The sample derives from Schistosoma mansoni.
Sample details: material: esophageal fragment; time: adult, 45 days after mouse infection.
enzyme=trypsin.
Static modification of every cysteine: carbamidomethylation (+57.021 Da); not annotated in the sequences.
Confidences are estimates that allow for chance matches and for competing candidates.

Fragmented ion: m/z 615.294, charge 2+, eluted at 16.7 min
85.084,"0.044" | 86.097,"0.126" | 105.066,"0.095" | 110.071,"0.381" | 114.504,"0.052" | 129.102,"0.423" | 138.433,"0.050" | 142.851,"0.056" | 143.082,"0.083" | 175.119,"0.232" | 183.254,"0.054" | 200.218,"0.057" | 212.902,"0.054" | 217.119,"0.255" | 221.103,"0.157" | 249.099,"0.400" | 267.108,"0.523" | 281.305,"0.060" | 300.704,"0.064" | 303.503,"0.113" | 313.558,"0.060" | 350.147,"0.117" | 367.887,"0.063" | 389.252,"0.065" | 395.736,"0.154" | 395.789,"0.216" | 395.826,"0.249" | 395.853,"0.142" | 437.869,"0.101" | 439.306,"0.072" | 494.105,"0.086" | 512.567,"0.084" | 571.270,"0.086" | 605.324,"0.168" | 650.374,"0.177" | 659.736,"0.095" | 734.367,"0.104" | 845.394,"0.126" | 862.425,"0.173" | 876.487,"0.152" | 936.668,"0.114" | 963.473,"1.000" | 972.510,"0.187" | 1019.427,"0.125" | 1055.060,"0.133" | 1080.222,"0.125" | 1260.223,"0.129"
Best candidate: EHTQESETLR
ID confidence: 99%
Mods: none; Formula: C49H80N16O21; Theoretical neutral mass: 1228.5684 Da; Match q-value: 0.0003; Measured neutral mass: 1228.573 Da; Stretches of unproven order: E1-H2, S6-E7, T8-L9
Marked peaks:
85.084,"0.044" ? | 86.097,"0.126" imm. L/I | 105.066,"0.095" ? | 110.071,"0.381" imm. H | 114.504,"0.052" ? | 129.102,"0.423" ? | 138.433,"0.050" ? | 142.851,"0.056" ? | 143.082,"0.083" ? | 175.119,"0.232" y1 | 183.254,"0.054" ? | 200.218,"0.057" ? | 212.902,"0.054" ? | 217.119,"0.255" ? | 221.103,"0.157" ? | 249.099,"0.400" b2-H2O | 267.108,"0.523" b2 | 281.305,"0.060" ? | 300.704,"0.064" ? | 303.503,"0.113" ? | 313.558,"0.060" ? | 350.147,"0.117" b3-H2O | 367.887,"0.063" ? | 389.252,"0.065" y3 | 395.736,"0.154" ? | 395.789,"0.216" ? | 395.826,"0.249" ? | 395.853,"0.142" ? | 437.869,"0.101" ? | 439.306,"0.072" ? | 494.105,"0.086" ? | 512.567,"0.084" ? | 571.270,"0.086" ? | 605.324,"0.168" y5 | 650.374,"0.177" ? | 659.736,"0.095" ? | 734.367,"0.104" y6 | 845.394,"0.126" y7-NH3 | 862.425,"0.173" y7 | 876.487,"0.152" ? | 936.668,"0.114" ? | 963.473,"1.000" y8 | 972.510,"0.187" ? | 1019.427,"0.125" ? | 1055.060,"0.133" ? | 1080.222,"0.125" ? | 1260.223,"0.129" ?